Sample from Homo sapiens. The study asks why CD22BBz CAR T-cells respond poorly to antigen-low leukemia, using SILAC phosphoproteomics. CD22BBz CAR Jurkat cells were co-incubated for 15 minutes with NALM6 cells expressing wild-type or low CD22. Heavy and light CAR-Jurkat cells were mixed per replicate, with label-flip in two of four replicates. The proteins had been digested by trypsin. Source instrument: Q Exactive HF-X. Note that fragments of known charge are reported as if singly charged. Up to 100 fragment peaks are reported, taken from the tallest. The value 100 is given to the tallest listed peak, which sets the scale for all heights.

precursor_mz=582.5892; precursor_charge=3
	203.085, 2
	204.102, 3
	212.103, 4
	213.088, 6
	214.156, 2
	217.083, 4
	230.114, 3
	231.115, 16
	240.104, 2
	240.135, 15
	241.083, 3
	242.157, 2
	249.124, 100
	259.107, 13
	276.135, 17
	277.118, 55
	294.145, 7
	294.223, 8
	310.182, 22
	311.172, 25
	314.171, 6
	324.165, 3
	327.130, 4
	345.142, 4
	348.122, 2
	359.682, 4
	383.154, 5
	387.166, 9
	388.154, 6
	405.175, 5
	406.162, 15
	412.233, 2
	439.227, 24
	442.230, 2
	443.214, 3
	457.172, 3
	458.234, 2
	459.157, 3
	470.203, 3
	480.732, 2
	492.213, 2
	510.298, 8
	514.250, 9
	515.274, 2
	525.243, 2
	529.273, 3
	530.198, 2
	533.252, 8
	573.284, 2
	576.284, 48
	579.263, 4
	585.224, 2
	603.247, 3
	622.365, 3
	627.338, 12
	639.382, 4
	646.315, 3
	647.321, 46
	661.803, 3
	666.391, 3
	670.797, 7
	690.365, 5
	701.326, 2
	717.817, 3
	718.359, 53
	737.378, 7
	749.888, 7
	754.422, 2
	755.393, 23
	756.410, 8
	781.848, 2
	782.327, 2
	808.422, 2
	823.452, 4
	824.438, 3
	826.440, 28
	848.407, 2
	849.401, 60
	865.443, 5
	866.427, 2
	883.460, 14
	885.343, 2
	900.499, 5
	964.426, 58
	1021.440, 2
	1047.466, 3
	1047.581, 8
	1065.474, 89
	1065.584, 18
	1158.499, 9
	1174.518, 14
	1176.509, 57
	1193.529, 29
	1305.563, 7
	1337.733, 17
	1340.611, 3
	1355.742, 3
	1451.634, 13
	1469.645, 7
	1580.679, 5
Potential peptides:
1. FEEFQTDMAAHEER[Label:13C(6)] (high)
Precursor error: -0.0 ppm; Intensity explained: 67%; Taxon: Homo sapiens; Residues the ladder does not order: F1-E2, E13-R14
Annotation:
203.085  int. MA
212.103  int. QT-H2O
217.083  int. TD
230.114  int. QT
249.124  a2+
259.107  b2-H2O+
276.135  int. FQ
277.118  b2+
310.182  y2+
324.165  y5++
327.130  int. QTD-H2O
345.142  int. QTD
348.122  int. TDM
359.682  y6++
387.166  int. EFQ-H2O
388.154  b3-H2O+
405.175  int. EFQ
406.162  b3+
439.227  y3+
492.213  int. FQTD
576.284  y4+
647.321  y5+
661.803  y11-H2O++
670.797  y11++
701.326  y6-NH3+
718.359  y6+
849.401  y7+
964.426  y8+
1047.466  y9-H2O+
1065.474  y9+
1176.509  y10-NH3+
1193.529  y10+
1340.611  y11+
1451.634  y12-H2O+
1469.645  y12+
1580.679  y13-H2O+